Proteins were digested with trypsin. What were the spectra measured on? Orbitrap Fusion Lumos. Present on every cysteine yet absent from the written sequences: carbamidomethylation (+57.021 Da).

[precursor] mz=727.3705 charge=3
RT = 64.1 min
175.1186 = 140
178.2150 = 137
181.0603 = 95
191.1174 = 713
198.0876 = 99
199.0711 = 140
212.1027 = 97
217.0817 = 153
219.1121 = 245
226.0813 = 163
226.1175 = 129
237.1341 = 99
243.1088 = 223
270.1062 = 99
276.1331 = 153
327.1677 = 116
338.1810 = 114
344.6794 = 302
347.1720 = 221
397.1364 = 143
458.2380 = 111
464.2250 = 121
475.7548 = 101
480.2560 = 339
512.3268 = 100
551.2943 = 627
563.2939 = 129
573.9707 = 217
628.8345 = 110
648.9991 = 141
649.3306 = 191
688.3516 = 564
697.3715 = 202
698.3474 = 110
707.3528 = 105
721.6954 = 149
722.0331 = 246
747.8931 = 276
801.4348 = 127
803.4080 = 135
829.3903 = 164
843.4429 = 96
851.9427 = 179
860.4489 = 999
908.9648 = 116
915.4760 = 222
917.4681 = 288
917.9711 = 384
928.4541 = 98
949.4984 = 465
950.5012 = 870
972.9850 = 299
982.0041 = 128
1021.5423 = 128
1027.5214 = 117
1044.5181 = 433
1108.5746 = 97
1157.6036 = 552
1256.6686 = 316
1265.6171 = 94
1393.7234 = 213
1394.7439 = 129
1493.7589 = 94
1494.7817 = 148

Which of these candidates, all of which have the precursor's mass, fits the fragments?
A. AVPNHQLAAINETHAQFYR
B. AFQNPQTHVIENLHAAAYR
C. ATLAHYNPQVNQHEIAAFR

Answer: B
Compare the matched b and y ions: 2 for A, 22 for B and 2 for C.

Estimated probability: 0.99
Peak assignments: 175.1186 = y1; 338.1810 = y2; 480.2560 = y4; 551.2943 = y5; 688.3516 = y6; 344.6794 = y6 2+; 801.4348 = y7; 915.4760 = y8; 458.2380 = y8 2+; 1044.5181 = y9; 1157.6036 = y10; 1256.6686 = y11; 628.8345 = y11 2+; 1393.7234 = y12; 697.3715 = y12 2+; 1494.7817 = y13; 747.8931 = y13 2+; 860.4489 = y15 2+; 917.4681 = y16 2+; 219.1121 = b2; 347.1720 = b3; 1265.6171 = b11; 803.4080 = y14-NH3 2+; 851.9427 = y15-NH3 2+; 908.9648 = y16-NH3 2+; 972.9850 = y17-NH3 2+; 191.1174 = a2; 721.6954 = precursor-NH3 3+; 212.1027 = int. NP; 226.1175 = int. PQ; 237.1341 = int. HV; 243.1088 = int. QN; 276.1331 = int. FQ; 327.1677 = int. PQT; 464.2250 = int. PQTH; 563.2939 = int. PQTHV; 722.0331 = precursor-NH3 3+ M+1; 917.9711 = y16 2+ M+1